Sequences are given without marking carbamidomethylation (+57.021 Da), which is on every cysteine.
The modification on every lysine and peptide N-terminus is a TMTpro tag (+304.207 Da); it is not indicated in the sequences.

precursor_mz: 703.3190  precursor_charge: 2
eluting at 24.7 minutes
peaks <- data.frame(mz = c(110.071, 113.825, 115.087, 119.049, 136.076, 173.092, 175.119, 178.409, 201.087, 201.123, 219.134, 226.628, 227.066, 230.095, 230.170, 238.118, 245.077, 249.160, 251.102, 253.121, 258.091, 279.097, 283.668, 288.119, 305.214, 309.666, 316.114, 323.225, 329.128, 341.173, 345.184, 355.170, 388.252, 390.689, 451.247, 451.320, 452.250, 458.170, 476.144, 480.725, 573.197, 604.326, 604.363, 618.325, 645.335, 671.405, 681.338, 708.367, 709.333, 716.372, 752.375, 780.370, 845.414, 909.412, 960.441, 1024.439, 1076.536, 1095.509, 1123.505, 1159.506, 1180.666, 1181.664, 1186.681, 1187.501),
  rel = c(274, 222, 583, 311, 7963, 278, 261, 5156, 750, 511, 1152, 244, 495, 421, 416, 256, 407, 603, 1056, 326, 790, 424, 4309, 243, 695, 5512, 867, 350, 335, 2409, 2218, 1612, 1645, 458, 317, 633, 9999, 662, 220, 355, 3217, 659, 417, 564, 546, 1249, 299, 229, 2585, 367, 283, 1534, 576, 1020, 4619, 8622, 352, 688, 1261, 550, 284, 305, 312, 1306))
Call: M[Oxidation]PCAEDYLS
Probability correct: 99%
Elemental formula: C53[13C]7H93N11[15N]2O21S2; Theoretical neutral mass: 1404.6226 Da; Matched intensity: 56%; Bond coverage: 6 of 8; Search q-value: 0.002; From protein: Albumin (ALB, P02768); Position in protein: 470-478; Neutral mass: 1404.623 Da
Interpreted peaks: imm. Y = 136.076; y2-H2O = 201.123; y2 = 219.134; cleaved tag = 305.214; AED internal = 316.114; PCA internal = 329.128; b1 = 452.250; PCAE internal = 458.170; CAED internal = 476.144; PCAED internal = 573.197; b3-CH4SO = 645.335; a3 = 681.338; b3 = 709.333; b4-CH4SO = 716.372; a4 = 752.375; b4 = 780.370; b5-CH4SO = 845.414; b5 = 909.412; b6-CH4SO = 960.441; b6 = 1024.439; b7-CH4SO = 1123.505; a7 = 1159.506; b7 = 1187.501

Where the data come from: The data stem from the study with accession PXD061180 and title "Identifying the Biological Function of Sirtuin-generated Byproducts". Organism: Homo sapiens. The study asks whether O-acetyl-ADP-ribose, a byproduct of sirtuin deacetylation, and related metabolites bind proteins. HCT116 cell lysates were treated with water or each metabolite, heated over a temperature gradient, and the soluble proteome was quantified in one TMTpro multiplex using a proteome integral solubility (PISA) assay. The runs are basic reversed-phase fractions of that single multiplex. Proteolytic enzyme: trypsin. The fragmentation method was HCD, and the measurements were made on Orbitrap Fusion Lumos.